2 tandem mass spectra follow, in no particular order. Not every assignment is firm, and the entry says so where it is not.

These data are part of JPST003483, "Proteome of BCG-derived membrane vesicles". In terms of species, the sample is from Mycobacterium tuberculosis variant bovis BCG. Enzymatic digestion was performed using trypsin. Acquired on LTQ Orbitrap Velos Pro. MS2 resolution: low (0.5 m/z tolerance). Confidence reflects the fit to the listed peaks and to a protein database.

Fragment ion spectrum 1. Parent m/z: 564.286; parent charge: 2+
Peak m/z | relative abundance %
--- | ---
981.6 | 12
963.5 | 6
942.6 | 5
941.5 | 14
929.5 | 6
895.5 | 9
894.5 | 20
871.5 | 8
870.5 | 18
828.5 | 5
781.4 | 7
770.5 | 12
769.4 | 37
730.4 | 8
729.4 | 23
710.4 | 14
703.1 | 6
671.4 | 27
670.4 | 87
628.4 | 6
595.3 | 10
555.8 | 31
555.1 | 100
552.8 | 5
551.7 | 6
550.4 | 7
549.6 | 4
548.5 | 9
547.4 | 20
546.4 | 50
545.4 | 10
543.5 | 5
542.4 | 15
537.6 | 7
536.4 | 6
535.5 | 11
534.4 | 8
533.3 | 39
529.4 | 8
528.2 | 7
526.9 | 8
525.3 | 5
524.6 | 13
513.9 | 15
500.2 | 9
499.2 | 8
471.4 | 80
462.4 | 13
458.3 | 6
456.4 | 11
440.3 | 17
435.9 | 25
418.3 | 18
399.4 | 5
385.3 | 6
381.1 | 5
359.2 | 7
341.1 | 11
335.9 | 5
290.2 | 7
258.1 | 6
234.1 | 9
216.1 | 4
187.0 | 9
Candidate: GEATVHDALSK
Est. probability: 99%
Modified residues: none
Matched intensity: 66%
Species: Mycobacterium tuberculosis
Measured neutral mass: 1126.557 Da
Specificity: one end was not made by the enzyme
Identified fragments: parent-H2O^2+ 555.1 | y6 670.4 | y9^2+ 471.4 | y5 533.3 | y7 769.4 | y6 M+1 671.4 | y8^2+ 435.9 | b9 894.5 | y8 870.5 | y4 418.3 | b5-H2O 440.3 | y9 941.5 | b7 710.4 | y9-H2O^2+ 462.4 | y7 M+1 770.5 | b10 981.6 | b4-H2O 341.1 | b6 595.3 | y2 234.1 | b9 M+1 895.5 | b2 187.0 | y10-H2O^2+ 526.9 | y8 M+1 871.5 | y5 M+1 534.4 | b4 359.2 | b8 781.4 | y7^2+ 385.3 | b3 258.1 | b5 458.3 | b10-H2O 963.5 | y9 M+1 942.6 | y2-H2O 216.1

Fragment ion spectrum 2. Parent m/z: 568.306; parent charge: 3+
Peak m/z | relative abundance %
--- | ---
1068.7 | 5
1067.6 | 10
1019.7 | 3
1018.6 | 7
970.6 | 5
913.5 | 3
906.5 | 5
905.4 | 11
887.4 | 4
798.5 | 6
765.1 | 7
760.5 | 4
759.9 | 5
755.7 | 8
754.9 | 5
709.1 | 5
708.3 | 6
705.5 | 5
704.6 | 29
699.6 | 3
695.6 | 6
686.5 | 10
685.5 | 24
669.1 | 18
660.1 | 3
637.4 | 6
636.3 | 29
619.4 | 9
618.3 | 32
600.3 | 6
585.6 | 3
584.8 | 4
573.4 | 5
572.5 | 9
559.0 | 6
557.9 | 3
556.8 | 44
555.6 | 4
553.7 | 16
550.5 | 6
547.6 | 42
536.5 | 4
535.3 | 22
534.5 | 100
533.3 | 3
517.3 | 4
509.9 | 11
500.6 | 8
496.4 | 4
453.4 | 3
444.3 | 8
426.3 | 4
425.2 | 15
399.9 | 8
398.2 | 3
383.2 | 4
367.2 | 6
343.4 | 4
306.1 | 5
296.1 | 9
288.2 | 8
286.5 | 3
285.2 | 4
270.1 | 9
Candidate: H(+57.02)TAPATPGDLLFHIR
Est. probability: 45%
Other possibilities: (+57.02)-HTAPATPGDLLFHIR (prob. 40%)
The fragments leave the site open.
Species: Mycobacterium tuberculosis
Measured neutral mass: 1701.896 Da
Identified fragments (best match): y9^2+ 534.5 | b6-H2O 618.3 | y13^2+ 704.6 | b6 636.3 | y5 685.5 | y12^2+ 669.1 | y3 425.2 | b10^2+ 509.9 | b9 905.4 | y5 M+1 686.5 | y9 1067.6 | b6-H2O M+1 619.4 | y4 572.5 | b2 296.1 | y6^2+ 399.9 | y2 288.2 | b10 1018.6 | b14^2+ 765.1 | b6 M+1 637.4 | y6 798.5 | y9 M+1 1068.7 | y8 970.6 | b9 M+1 906.5 | b9-H2O 887.4 | b5-H2O 517.3 | y3 M+1 426.3 | b9^2+ 453.4 | y7 913.5 | b10 M+1 1019.7